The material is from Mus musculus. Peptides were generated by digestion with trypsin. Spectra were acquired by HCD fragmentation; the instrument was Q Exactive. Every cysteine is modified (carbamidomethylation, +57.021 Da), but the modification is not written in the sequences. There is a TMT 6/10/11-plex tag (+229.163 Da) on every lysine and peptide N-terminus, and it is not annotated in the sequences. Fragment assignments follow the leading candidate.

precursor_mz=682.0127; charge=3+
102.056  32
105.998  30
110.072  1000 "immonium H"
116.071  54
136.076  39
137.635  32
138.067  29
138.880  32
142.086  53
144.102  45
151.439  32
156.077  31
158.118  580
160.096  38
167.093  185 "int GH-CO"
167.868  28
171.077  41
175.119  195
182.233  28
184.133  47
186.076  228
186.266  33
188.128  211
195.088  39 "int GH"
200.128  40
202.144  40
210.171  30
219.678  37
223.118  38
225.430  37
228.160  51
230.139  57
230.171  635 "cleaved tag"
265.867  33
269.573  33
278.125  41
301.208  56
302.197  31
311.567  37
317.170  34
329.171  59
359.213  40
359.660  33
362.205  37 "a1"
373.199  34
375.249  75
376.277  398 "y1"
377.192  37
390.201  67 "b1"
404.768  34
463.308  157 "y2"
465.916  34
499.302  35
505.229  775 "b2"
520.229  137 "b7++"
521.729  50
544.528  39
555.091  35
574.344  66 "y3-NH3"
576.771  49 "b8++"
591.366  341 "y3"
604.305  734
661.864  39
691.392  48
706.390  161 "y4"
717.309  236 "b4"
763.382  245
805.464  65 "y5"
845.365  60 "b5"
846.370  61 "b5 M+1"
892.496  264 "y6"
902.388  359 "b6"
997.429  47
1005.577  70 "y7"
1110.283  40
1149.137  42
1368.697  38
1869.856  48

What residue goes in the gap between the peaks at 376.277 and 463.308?
That is a gap of 87.031, so it matches serine (S) (residue mass 87.032).

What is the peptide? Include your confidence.
CDPDQGHLSVDQSK
Assignment confidence: 0.99

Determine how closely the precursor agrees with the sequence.
Theoretical m/z = 682.0105, thus error = +3.2 ppm.

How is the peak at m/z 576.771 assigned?
You are looking at b8++ at m/z 576.771, which corresponds to the first 8 residues (CDPDQGHL), charge 2+.

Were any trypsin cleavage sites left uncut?
No site was missed.